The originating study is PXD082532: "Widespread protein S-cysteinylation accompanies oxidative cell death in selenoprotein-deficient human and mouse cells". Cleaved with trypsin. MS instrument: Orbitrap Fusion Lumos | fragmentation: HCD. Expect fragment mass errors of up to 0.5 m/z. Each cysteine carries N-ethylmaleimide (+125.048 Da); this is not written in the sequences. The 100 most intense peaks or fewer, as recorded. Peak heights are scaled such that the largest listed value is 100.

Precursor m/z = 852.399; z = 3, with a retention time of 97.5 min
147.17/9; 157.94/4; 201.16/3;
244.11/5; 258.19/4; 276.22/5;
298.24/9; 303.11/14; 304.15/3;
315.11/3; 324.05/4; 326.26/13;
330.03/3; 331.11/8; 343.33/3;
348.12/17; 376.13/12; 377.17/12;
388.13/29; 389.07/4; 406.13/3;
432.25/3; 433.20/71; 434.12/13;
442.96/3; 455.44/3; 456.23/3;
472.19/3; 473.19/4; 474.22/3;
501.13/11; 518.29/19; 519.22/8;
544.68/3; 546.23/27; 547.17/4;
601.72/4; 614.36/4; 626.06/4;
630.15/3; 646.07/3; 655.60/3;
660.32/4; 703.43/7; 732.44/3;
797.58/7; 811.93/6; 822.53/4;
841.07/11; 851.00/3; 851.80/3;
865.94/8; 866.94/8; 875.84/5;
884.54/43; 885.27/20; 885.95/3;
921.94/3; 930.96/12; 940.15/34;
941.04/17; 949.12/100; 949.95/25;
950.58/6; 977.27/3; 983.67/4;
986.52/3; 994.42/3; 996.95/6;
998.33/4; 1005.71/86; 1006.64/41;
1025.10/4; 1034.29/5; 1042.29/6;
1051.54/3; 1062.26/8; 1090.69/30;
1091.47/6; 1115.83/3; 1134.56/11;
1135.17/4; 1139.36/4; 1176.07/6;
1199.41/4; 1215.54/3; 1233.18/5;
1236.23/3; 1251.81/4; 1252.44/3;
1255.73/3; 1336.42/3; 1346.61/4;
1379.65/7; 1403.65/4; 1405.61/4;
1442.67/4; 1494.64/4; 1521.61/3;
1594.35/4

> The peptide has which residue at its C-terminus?
K, that is, lysine.

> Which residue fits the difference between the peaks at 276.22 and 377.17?
Taking the difference yields 100.95, in agreement with threonine (T), residue mass 101.05.

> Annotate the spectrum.
y1 +K 147.17 | y2 +E 276.22 | y3 +T 377.17 | y11 1379.65 | y13(2+) +TL 797.58 | y14(2+) +S 841.07 | y15(2+) +S 884.54 | y16(2+) +E 949.12 | y17(2+) +I 1005.71 | y18(2+) +L 1062.26 | y19(2+) +G 1090.69 | b2 +CF 376.13 | b4 +GL 546.23 | y2-18 258.19 | y16-18(2+) 940.15 | a1 201.16 | a2 348.12 | a4 518.29 | b3 or y7(2+) 433.20 | b4 M+1 547.17

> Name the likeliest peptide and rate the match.
CFGLIESSTLEQTREETETEK (prob. 99%)

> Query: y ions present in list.
y1, y2, y3, y11, y13, y14, y15, y16, y17, y18 and y19.

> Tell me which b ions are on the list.
b2 and b4.